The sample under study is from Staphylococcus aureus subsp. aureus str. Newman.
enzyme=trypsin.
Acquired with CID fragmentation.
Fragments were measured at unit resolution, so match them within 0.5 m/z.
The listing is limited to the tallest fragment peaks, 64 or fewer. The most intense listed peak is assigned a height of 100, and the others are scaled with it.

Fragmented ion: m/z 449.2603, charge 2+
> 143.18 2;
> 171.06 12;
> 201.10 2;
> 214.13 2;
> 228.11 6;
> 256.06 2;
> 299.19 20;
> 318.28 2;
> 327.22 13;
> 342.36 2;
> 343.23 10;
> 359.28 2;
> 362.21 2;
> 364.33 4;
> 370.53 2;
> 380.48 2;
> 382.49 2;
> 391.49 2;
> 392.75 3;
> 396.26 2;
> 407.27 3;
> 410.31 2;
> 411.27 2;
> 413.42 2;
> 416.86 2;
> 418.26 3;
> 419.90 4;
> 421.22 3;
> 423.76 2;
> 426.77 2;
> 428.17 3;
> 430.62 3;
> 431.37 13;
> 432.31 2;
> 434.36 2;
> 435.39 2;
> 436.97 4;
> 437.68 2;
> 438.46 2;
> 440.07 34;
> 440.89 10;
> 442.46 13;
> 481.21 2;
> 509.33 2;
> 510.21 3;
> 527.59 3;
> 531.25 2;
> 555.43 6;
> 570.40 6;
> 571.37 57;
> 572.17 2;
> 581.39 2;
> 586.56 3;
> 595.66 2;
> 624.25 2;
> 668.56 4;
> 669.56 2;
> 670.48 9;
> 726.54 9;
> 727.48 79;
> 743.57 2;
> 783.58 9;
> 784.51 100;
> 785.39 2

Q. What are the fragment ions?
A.
343.23,y3 +STK(+8)
442.46,y4 +V
571.37,y5 +E
670.48,y6 +V
727.48,y7 +G
364.33,y7(2+)
784.51,y8 +G
392.75,y8(2+)
171.06,b2 +IG
228.11,b3 +G
327.22,b4 +V
555.43,b6 +EV
299.19,a4
440.07,prec-H2O(2+)
572.17,y5 isotope
785.39,y8 isotope

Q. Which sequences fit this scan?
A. IGGVEVSTK(+8)
Confidence: 99%
Other contenders: n/a

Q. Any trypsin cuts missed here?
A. Missed cleavages: none.